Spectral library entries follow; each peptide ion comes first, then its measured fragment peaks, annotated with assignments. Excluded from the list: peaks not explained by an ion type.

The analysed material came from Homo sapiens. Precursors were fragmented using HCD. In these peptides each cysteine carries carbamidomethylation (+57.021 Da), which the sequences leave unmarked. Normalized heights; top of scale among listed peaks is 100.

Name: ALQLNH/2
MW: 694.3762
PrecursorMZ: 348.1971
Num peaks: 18
110.0721 16 imm. H
156.0775 47 y1
157.1343 100 a2
185.1293 21 b2
242.1509 12 LQ internal
252.1101 11 y2-18
253.0937 14 y2-17
270.1207 34 y2
312.6778 4 y5^2
313.1857 3 b3
356.1948 9 QLN internal
365.1941 5 y3-18
366.1778 7 y3-17
383.2054 23 y3
493.2537 28 y4-18
494.2383 62 y4-17
511.2644 19 y4
624.3499 4 y5
Confidence in the match: 0.99

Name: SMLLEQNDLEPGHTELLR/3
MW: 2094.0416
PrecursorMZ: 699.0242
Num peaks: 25
175.1182 5 y1
191.0843 38 a2
199.1802 13 LL-28 internal
219.0793 57 b2
227.1751 9 LL internal
243.1335 6 LE internal
332.1631 41 b3
461.7580 31 y8^2
517.2725 7 y9-18^2
631.3788 11 y5
697.3566 10 y12^2
752.3793 8 y13-18^2
752.8741 18 y13-17^2
761.3846 11 y13^2
761.8864 12 y13^2 13C
816.8986 12 y14-18^2
825.9060 21 y14^2
873.9344 5 y15-17^2
882.4475 17 y15^2
922.5079 100 y8
938.9874 8 y16^2
1051.5509 20 y9
1164.6310 9 y10
1279.6592 6 y11
1393.7075 6 y12
Confidence in the match: 0.99

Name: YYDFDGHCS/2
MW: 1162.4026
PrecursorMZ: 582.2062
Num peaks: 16
110.0715 6 imm. H
120.0808 12 imm. F
133.0426 5 imm. C(cam)
136.0754 100 imm. Y
195.0873 3 GH internal
266.0793 5 y2
299.1383 50 a2
327.1333 5 b2
403.1395 6 y3
442.1573 7 b3
460.1594 8 y4
575.1874 6 y5
704.2437 4 b5
722.2593 7 y6
837.2804 25 y7
1000.3508 6 y8
Confidence in the match: 0.99

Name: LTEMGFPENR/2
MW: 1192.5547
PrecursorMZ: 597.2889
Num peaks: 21
120.0817 16 imm. F
175.1195 6 y1
187.1451 30 a2
197.1295 40 b2-18
203.1035 5 TE-28 internal
213.0878 4 TE-18 internal
215.1400 22 b2
231.0988 11 TE internal
289.1637 16 y2
326.1727 31 b3-18
344.1833 14 b3
362.1397 4 TEM internal
498.2355 10 y4-17
515.2602 100 y4
588.2847 4 parent-18^2
662.3295 25 y5
719.3508 97 y6
850.3911 66 y7
961.4238 6 y8-18
979.4350 63 y8
1080.4849 15 y9
Confidence in the match: 0.99